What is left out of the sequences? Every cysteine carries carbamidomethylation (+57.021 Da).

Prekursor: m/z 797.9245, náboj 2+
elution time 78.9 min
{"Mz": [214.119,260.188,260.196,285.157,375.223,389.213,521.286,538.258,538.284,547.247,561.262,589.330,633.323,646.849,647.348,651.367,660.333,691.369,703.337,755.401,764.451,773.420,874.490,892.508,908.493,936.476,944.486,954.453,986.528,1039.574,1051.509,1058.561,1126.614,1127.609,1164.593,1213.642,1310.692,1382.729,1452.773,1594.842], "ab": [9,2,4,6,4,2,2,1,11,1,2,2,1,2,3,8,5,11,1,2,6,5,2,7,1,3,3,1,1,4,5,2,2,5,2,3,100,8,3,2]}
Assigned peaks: 214.12 b3; 260.20 y2; 285.16 b4; 375.22 y3; 538.26 b7-H2O; 538.28 y4; 547.25 int. PSSFQ; 646.85 y11-H2O++; 647.35 y11-NH3++; 651.37 y5; 660.33 int. PSSFQL; 691.37 y12++; 703.34 b8; 764.45 y6; 874.49 y7-H2O; 892.51 y7; 944.49 b10; 1039.57 y8; 1126.61 y9; 1213.64 y10; 1310.69 y11; 1452.77 y13; 1594.84 precursor
Potential peptides:
1. AAAAPSSFQLLYDLK: 0.99
Monoisotopic mass: 1593.8403 Da | Share of listed intensity explained: 82% | Bond coverage: 12 of 14 | Organism: Bos taurus | Neutral mass: 1593.834 Da

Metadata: Sample: Bos taurus. enzyme=trypsin. Acquisition instrument: timsTOF.